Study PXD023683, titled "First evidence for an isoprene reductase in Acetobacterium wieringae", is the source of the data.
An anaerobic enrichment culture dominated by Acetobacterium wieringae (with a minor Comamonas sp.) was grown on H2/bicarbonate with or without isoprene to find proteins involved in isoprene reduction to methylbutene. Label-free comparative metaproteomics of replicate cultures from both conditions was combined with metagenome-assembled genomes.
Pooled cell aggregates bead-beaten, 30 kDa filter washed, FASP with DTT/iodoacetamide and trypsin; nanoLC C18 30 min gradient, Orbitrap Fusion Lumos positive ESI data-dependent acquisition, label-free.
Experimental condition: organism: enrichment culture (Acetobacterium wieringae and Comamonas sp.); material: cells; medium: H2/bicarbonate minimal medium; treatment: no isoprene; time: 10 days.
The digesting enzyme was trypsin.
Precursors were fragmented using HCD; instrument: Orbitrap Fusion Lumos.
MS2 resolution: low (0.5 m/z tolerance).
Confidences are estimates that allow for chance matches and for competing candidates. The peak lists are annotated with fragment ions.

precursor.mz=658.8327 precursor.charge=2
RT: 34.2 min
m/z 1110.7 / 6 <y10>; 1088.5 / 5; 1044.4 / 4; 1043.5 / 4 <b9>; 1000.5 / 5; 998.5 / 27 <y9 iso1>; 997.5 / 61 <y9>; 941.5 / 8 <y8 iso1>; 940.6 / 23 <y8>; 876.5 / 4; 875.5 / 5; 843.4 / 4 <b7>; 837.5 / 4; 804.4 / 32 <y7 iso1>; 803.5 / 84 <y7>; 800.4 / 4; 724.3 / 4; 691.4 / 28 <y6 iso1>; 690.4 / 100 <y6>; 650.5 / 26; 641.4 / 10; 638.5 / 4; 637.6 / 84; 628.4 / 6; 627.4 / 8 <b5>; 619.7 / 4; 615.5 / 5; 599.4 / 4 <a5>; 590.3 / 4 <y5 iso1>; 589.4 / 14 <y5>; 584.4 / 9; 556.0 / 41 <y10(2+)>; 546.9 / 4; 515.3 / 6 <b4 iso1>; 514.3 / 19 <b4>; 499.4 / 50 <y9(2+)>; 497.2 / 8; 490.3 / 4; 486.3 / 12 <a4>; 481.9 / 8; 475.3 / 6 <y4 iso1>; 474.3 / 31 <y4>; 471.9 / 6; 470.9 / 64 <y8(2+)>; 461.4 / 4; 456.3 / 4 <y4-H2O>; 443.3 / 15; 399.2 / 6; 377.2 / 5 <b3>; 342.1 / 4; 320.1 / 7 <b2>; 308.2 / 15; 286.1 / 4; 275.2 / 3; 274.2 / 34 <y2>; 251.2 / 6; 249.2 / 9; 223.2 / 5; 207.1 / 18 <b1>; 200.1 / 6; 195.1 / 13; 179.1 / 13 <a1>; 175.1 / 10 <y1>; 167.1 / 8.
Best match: [Carbamyl]-YLGHITDAEVR (0.85)
Formula: C57H89N17O19; Calculated mass: 1315.6521 Da; Precursor error: -0.9 ppm; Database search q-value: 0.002; Neutral mass: 1315.651 Da